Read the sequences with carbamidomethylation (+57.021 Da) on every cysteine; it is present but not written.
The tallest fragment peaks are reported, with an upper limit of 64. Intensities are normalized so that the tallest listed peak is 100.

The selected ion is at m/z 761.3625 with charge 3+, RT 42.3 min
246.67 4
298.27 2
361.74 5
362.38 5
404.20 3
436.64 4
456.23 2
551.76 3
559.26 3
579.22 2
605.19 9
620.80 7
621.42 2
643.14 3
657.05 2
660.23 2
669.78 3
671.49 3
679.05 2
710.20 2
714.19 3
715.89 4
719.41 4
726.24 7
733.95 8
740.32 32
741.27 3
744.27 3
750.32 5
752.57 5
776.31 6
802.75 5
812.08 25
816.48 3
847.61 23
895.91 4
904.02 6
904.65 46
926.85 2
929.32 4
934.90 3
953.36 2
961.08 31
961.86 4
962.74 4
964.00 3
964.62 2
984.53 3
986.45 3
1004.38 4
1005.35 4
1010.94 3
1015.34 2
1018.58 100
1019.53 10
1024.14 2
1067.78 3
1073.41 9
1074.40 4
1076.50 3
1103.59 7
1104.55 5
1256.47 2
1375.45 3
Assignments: 404.20 (y4); 605.19 (y11++); 776.31 (y14++); 812.08 (y15++); 847.61 (y16++); 904.65 (y17++); 961.08 (y18++); 1018.58 (y19++); 660.23 (b6); 752.57 (b14++)
Assignment: M[Oxidation]VDLNAADVEAAMRM[Oxidation]VEGTAR
Assignment confidence: 0.70
Alternatives: M[Oxidation]VDLNAADVEAAM[Oxidation]RMVEGTAR (prob. 0.30)
Organism: Trichococcus patagoniensis
Observed mass: 2281.066 Da

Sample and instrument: Species of origin: Trichococcus patagoniensis. Sample details: strain: DSM 18806T; material: cells; treatment: growth at 0 °C; extract: French press lysate, in-gel tryptic digest; fraction: gel slice d. The peptides come from proteins digested with trypsin. Recorded with CID fragmentation (instrument: LTQ Orbitrap). The fragment scans are low resolution (about ±0.5 m/z).